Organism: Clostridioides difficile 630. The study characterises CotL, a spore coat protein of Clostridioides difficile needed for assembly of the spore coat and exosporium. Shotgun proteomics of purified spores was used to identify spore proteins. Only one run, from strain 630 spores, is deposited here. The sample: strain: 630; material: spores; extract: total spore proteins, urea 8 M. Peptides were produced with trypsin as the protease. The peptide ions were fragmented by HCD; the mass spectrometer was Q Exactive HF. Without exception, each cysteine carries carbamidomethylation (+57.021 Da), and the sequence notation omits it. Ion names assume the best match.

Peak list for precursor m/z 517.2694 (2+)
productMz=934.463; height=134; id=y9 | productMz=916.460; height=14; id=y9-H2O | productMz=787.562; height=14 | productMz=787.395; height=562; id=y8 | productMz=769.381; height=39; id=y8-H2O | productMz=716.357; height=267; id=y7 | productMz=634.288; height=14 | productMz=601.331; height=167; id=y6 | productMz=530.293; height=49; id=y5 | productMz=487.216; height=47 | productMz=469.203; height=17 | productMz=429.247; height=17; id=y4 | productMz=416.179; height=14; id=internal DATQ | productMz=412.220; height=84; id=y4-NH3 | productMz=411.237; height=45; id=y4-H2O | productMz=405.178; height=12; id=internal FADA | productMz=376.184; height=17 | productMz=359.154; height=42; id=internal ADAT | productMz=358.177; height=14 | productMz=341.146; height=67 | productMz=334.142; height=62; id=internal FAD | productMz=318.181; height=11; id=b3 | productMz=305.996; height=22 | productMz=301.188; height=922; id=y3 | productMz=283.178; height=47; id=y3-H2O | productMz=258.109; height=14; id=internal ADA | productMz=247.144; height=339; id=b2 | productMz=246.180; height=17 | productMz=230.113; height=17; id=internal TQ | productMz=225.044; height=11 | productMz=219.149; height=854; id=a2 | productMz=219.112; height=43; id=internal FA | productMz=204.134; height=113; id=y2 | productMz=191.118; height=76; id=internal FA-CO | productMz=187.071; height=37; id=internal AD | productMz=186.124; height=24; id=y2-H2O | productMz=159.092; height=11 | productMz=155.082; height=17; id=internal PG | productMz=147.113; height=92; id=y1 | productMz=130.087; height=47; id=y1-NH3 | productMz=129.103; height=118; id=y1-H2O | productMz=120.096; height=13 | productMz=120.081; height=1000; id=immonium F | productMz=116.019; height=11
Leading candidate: VFADATQPGK (99%)
Modifications: none | Elemental formula: C46H72N12O15 | Calculated monoisotopic mass: 1032.5240 Da | Error: +0.2 ppm | Explained intensity: 95% | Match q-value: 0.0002 | Taxon: Clostridioides difficile